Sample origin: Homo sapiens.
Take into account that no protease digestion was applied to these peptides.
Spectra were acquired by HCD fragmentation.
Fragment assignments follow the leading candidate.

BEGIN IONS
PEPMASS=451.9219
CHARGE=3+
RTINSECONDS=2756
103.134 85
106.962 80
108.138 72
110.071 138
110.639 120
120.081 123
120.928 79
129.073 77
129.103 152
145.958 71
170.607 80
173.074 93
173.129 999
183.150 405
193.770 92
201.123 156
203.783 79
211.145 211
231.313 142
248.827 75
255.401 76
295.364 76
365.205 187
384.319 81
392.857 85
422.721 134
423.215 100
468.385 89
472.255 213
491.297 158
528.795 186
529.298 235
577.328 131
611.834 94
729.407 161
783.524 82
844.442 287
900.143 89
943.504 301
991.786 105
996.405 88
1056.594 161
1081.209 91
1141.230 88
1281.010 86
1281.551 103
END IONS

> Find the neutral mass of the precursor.
Subtract 1.00728 from the m/z and multiply the result by 3: 1352.744 Da.

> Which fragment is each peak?
- 491.297: y4
- 729.407: y6
- 365.205: y6^2+
- 844.442: y7
- 422.721: y7^2+
- 943.504: y8
- 472.255: y8^2+
- 1056.594: y9
- 528.795: y9^2+
- 577.328: y10^2+
- 201.123: b2
- 173.129: a2
- 183.150: int LP-CO
- 211.145: int LP
- 110.071: immonium H
- 529.298: y9^2+ isotope

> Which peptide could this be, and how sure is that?
#1 SLPLVDTHSKRT (prob. 0.99)

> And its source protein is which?
Vimentin (VIM, P08670), residues 430 to 441.

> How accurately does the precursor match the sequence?
Theory gives m/z 451.9210; the error is then +2.0 ppm.

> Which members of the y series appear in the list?
y4, y6, y7, y8, y9 and y10.